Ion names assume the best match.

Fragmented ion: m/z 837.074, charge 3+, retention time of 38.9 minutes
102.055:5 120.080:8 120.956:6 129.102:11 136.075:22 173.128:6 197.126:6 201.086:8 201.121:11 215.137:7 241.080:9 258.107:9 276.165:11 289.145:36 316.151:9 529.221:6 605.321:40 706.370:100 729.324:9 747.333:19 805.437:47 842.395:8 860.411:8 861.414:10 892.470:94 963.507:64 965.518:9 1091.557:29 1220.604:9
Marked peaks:
- 276.165: y(2)
- 605.321: y(5)
- 706.370: y(6)
- 805.437: y(7)
- 892.470: y(8)
- 963.507: y(9)
- 1091.557: y(10)
- 1220.604: y(11)
- 201.121: b(2)
- 316.151: b(3)
- 747.333: b(7)
- 860.411: b(8)
- 729.324: b(7)-18
- 842.395: b(8)-18
- 173.128: a(2)
- 197.126: internal-IT-18
- 201.086: internal-AE
- 215.137: internal-IT
- 258.107: internal-EQ
- 102.055: Imm-E
Candidates:
* ISDMATQIASAAEEQASVTSEITR | firm, 99%
Intensity explained: 81%
Backbone bonds with an ion: 12 of 23
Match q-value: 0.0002
Source protein: Methyl-accepting chemotaxis protein (VC_1289, Q9KSG7)
Position in protein: 566-589
Organism: Vibrio cholerae
Measured neutral mass: 2508.200 Da
Order taken from the database: I1-S2, M4-Q7, A9-E13, S20-I22, T23-R24

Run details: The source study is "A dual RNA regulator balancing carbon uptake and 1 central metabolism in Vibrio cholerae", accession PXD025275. The analysed material came from Vibrio cholerae O1 biovar El Tor str. N16961. The sample: material: cell lysate immunoprecipitate; genotype: wild type with SPA-tagged vcdP over-expression plasmid; treatment: anti-FLAG pull-down; medium: LB; time: mid-log phase. enzyme=trypsin. Which instrument and fragmentation? Q Exactive Plus and HCD.